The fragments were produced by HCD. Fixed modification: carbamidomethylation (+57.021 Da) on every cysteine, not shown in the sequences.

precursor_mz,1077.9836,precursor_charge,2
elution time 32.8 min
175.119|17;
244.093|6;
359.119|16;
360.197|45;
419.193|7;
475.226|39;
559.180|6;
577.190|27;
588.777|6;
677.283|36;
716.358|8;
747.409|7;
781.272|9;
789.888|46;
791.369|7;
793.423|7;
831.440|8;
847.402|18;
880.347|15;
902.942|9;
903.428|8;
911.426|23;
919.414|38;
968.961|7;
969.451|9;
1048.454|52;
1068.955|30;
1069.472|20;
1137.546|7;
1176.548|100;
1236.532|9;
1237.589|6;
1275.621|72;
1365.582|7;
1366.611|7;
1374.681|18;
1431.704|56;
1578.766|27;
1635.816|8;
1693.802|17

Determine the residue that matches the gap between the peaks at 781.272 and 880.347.
gap=99.075; residue=valine (V); residue mass=99.068

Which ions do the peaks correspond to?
{"175.12": "y1", "360.20": "y3", "475.23": "y4", "677.28": "y6", "919.41": "y8", "1048.45": "y9", "1176.55": "y10", "588.78": "y10++", "1275.62": "y11", "1374.68": "y12", "1431.70": "y13", "716.36": "y13++", "1578.77": "y14", "789.89": "y14++", "1693.80": "y15", "847.40": "y15++", "911.43": "y16++", "968.96": "y17++", "577.19": "b5", "781.27": "b7", "880.35": "b8", "1236.53": "b11", "1365.58": "b12", "559.18": "b5-H2O", "1069.47": "precursor-NH3++", "244.09": "int DQ", "359.12": "int DQD", "419.19": "int DFGV"}

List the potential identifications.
{"SMDQDFGVVKEEISDDNAR": "99%"}

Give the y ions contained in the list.
y1, y3, y4, y6, y8, y9, y10, y11, y12, y13, y14, y15, y16 and y17.